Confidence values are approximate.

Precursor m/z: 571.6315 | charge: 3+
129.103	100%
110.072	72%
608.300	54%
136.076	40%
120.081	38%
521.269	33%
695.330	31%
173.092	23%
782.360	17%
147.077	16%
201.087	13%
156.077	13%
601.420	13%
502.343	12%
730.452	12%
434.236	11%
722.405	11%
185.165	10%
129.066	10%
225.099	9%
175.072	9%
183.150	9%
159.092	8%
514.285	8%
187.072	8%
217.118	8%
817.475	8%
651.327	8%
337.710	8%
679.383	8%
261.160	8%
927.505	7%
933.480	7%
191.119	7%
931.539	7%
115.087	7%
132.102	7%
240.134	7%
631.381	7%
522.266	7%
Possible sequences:
- KLFIVESNSSSSTRSA - 0.99
Modified residues: none
Precursor error: -0.8 ppm
Bond coverage: 8 of 15
From protein: Glutamate--cysteine ligase regulatory subunit (GCLM, P48507)
Order not shown by the fragments: K1-I4, V5-E6, T13-A16
Peak assignments: 120.081 (F immonium) | 434.236 (y4) | 502.343 (b4) | 521.269 (y5) | 608.300 (y6) | 695.330 (y7) | 730.452 (b6) | 782.360 (y8) | 817.475 (b7) | 931.539 (b8)

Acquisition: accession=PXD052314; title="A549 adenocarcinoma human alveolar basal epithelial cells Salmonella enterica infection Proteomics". Species in the dataset: Escherichia coli and Homo sapiens. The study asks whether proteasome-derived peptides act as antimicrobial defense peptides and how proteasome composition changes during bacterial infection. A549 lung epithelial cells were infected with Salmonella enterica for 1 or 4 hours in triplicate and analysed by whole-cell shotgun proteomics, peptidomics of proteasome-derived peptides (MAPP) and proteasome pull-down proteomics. Recorded for this sample: strain: A549; material: cells. The spectra come from peptides that were not subjected to protease digestion. Instrument = Orbitrap Exploris 480; fragmentation = HCD.